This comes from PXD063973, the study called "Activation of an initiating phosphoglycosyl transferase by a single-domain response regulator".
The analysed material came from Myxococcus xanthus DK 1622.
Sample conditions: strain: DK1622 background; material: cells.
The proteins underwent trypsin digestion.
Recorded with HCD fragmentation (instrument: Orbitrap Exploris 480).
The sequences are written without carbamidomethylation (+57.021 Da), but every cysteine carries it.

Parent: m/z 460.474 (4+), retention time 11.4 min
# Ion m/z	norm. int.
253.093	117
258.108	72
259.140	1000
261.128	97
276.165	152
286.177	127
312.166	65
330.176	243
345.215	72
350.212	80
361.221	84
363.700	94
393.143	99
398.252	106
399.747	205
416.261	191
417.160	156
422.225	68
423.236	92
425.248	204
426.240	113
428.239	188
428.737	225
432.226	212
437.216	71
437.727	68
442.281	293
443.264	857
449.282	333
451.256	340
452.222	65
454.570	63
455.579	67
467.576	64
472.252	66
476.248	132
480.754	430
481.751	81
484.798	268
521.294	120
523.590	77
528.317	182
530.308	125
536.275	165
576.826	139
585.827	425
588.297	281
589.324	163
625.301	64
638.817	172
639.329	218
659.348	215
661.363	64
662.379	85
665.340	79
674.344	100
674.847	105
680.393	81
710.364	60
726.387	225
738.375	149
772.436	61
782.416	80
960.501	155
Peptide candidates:
  YAEGAATSQPHHLDVSR (confidence 99%)
Explained intensity: 24% | Bond coverage: 10 of 16 | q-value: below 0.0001 | Observed mass: 1837.867 Da
Interpreted peaks:
  480.754 y8²⁺
  588.297 y10²⁺
  726.387 y6
  432.226 y7²⁺
  638.817 y11²⁺
  536.275 y9-NH3²⁺
  589.324 y5
  960.501 y8
  738.375 y14²⁺
  476.248 y4
  674.847 y12²⁺ iso1
  674.344 y12²⁺
  363.700 y6²⁺
  361.221 y3
  665.340 y12-H2O²⁺
  258.108 int. AEG